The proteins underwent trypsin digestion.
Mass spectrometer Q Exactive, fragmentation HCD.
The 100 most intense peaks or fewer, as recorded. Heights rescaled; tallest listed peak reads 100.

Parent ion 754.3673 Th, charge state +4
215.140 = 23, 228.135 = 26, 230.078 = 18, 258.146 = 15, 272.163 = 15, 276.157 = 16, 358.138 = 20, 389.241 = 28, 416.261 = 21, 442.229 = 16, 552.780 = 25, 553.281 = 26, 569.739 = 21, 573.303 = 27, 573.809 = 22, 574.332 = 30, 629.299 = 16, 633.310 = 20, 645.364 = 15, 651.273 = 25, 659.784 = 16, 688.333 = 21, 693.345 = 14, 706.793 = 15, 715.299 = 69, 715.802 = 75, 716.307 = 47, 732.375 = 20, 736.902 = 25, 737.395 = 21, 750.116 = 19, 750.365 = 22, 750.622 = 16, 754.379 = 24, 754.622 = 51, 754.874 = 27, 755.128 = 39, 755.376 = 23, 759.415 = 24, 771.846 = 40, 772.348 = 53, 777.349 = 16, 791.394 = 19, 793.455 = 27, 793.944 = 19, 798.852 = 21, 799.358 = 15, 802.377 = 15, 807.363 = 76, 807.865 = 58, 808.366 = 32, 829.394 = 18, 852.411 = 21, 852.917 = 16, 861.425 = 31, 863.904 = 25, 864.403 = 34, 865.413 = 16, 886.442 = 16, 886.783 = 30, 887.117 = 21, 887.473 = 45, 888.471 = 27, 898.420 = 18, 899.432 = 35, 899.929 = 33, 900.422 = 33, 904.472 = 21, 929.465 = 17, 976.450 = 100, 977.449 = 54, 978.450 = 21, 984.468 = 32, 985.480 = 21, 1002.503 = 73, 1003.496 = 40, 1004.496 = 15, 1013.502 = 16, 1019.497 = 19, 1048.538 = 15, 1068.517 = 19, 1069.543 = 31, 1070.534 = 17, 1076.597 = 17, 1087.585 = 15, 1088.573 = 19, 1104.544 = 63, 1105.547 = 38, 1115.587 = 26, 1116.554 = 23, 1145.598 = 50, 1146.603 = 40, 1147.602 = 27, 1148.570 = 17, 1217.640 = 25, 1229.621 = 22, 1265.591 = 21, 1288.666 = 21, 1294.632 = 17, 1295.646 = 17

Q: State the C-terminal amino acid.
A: That is lysine (K).

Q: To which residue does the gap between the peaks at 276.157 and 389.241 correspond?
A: The gap comes to 113.084. The residue that fits is leucine or isoleucine (L/I), residue mass 113.084.

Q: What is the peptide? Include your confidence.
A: NDQPRHETC[Carbamidomethyl]YQIALAIKDEVEDLEK
Certainty: 99%

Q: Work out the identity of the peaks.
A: 276.157 y2 | 389.241 y3 | 633.310 y5 | 732.375 y6 | 861.425 y7 | 976.450 y8 | 1104.544 y9 | 552.780 y9++ | 1217.640 y10 | 1288.666 y11 | 736.902 y13++ | 1069.543 y18++ | 886.442 y22+++ | 230.078 b2 | 358.138 b3 | 569.739 b9++ | 651.273 b10++ | 715.299 b11++ | 771.846 b12++ | 807.363 b13++ | 863.904 b14++ | 899.432 b15++ | 258.146 y2-H2O | 706.793 b11-NH3++ | 798.852 b13-NH3++ | 1068.517 b18-H2O++ | 750.116 prec-NH3++++ | 553.281 y9++ isotope | 715.802 b11++ isotope | 716.307 b11++ 2nd isotope | 750.365 prec-NH3++++ isotope | 750.622 prec-NH3++++ 2nd isotope | 772.348 b12++ isotope | 799.358 b13-NH3++ isotope | 807.865 b13++ isotope | 808.366 b13++ 2nd isotope | 864.403 b14++ isotope | 886.783 y22+++ isotope | 887.117 y22+++ 2nd isotope | 899.929 b15++ isotope | 900.422 b15++ 2nd isotope | 977.449 y8 isotope | 978.450 y8 2nd isotope | 1105.547 y9 isotope